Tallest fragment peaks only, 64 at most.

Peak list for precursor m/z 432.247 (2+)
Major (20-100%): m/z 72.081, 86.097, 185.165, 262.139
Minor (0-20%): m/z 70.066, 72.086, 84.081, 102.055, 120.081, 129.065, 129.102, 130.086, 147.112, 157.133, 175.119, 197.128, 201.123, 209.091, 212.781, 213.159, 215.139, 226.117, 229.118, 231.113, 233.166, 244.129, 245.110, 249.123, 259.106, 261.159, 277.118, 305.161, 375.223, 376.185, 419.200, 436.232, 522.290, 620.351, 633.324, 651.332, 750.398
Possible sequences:
1. LVEFLDK | confident
Elemental formula: C41H66N8O12
Matched intensity: 88%
Cleavages seen: 6 of 6
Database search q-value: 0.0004
Observed mass: 862.479 Da
Identified fragments: imm. L/I at 86.097, a2 at 185.165, imm. V at 72.081, y2 at 262.139, y1 at 147.112, y1-H2O at 129.102, internal-EF-CO at 249.123, internal-VE at 229.118, y3 at 375.223, imm. K-NH3 at 84.081, internal-EF at 277.118, y1-NH3 at 130.086, imm. F at 120.081, b2 at 213.159, internal-VEF at 376.185, y5 at 651.332, y4 at 522.290, internal-VE-CO at 201.123, y2-H2O at 244.129, internal-FL-CO at 233.166, internal-EF-H2O at 259.106, y5-H2O at 633.324, internal-FL at 261.159, imm. E at 102.055, y6 at 750.398, y2-NH3 at 245.110

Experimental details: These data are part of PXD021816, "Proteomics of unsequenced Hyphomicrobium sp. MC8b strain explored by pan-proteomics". In terms of species, the sample is from Hyphomicrobium sp. MC8b. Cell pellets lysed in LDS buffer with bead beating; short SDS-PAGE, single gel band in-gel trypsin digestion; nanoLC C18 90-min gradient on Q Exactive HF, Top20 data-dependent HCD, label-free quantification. The sample: strain: MC8b; material: cells; medium: mineral minimal medium; time: exponential phase; genome: PRJEB40967. The digestion used trypsin. Measurements were performed with Q Exactive HF as the instrument.